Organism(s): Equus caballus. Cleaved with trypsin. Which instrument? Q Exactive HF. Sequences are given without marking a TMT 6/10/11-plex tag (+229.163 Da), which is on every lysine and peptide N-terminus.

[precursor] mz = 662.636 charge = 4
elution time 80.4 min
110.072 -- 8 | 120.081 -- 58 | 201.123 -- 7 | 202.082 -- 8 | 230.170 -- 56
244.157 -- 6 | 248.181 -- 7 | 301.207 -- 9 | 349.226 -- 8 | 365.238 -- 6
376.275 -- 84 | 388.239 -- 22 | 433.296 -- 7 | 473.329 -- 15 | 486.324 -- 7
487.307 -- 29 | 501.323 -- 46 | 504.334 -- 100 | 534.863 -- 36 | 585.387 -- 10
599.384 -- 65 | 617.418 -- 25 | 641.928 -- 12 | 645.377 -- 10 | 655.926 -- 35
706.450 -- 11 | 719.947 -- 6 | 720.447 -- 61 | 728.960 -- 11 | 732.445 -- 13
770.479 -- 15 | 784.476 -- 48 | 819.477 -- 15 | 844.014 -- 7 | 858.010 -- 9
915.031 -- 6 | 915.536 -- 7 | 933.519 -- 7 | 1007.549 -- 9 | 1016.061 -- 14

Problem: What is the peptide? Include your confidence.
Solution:
1. ASIPLKELEQFNSDIQK 99%

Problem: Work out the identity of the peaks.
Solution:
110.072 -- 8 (unassigned) | 120.081 -- 58 (immonium F) | 201.123 -- 7 (internal SI) | 202.082 -- 8 (internal NS) | 230.170 -- 56 (intact tag)
244.157 -- 6 (y2-NH3^2+) | 248.181 -- 7 (unassigned) | 301.207 -- 9 (b1) | 349.226 -- 8 (unassigned) | 365.238 -- 6 (unassigned)
376.275 -- 84 (y1) | 388.239 -- 22 (b2) | 433.296 -- 7 (unassigned) | 473.329 -- 15 (a3) | 486.324 -- 7 (y2-H2O)
487.307 -- 29 (y2-NH3) | 501.323 -- 46 (b3) | 504.334 -- 100 (y2) | 534.863 -- 36 (b6^2+) | 585.387 -- 10 (unassigned)
599.384 -- 65 (b7^2+) | 617.418 -- 25 (y3) | 641.928 -- 12 (unassigned) | 645.377 -- 10 (unassigned) | 655.926 -- 35 (b8^2+)
706.450 -- 11 (unassigned) | 719.947 -- 6 (unassigned) | 720.447 -- 61 (b9^2+) | 728.960 -- 11 (unassigned) | 732.445 -- 13 (y4)
770.479 -- 15 (unassigned) | 784.476 -- 48 (b10^2+) | 819.477 -- 15 (y5) | 844.014 -- 7 (unassigned) | 858.010 -- 9 (b11^2+)
915.031 -- 6 (b12^2+) | 915.536 -- 7 (b12^2+ iso1) | 933.519 -- 7 (y6) | 1007.549 -- 9 (b14-NH3^2+) | 1016.061 -- 14 (b14^2+)

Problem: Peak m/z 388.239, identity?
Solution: m/z 388.239 is assigned as b2, that is, the first 2 residues (AS), charge 1+.